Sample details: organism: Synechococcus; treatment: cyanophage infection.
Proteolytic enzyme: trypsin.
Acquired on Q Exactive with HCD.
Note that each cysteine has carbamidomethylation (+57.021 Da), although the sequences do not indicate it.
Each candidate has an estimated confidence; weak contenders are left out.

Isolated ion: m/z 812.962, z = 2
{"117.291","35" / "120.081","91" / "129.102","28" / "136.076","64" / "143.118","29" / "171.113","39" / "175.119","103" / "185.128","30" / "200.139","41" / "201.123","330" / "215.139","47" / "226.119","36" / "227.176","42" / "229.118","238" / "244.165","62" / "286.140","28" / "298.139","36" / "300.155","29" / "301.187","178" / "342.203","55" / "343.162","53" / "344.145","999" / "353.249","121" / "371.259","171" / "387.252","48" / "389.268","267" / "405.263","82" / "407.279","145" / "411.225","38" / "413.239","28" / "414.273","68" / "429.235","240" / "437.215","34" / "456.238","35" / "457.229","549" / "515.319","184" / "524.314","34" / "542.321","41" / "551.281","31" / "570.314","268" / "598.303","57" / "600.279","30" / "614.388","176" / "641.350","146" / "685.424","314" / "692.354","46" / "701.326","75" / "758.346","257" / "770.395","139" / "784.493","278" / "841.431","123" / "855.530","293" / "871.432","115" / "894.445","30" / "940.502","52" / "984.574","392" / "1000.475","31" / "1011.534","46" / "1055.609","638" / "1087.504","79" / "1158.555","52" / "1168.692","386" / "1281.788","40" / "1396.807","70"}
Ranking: unidentified